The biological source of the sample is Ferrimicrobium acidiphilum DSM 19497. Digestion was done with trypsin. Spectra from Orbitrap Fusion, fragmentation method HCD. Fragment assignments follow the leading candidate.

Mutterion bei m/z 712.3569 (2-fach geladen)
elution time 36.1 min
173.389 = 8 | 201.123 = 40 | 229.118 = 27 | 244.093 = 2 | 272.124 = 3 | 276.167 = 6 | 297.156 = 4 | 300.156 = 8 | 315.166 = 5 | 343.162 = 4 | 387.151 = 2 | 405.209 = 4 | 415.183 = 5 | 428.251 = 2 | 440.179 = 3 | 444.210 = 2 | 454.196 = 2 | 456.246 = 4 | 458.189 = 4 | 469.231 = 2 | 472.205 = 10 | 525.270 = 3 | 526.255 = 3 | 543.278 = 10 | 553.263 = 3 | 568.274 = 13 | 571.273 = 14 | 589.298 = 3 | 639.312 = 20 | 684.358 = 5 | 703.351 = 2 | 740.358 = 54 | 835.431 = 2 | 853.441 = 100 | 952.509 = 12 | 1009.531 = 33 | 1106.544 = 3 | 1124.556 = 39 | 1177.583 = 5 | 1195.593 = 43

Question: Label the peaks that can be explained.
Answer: 201.12 is a(2); 229.12 is b(2); 244.09 is int(AN[Deamidated]G); 272.12 is int(N[Deamidated]GV); 276.17 is y(2); 300.16 is b(3); 343.16 is int(AN[Deamidated]GV); 405.21 is y(3); 415.18 is b(4); 444.21 is a(5); 454.20 is b(5)-H2O; 472.21 is b(5); 543.28 is a(6); 553.26 is b(6)-H2O; 568.27 is y(4); 571.27 is b(6); 589.30 is y(11)-H2O(2+); 639.31 is y(5); 684.36 is b(7); 703.35 is prec-H2O(2+); 740.36 is y(6); 835.43 is y(7)-H2O; 853.44 is y(7); 952.51 is y(8); 1009.53 is y(9); 1106.54 is y(10)-H2O; 1124.56 is y(10); 1177.58 is y(11)-H2O; 1195.59 is y(11)

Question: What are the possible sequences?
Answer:
* DIAN[Deamidated]GVLTAYETR: 99%

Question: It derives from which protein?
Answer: S-adenosylmethionine synthase (metK, A0A0D8FST6), residues 102 to 114.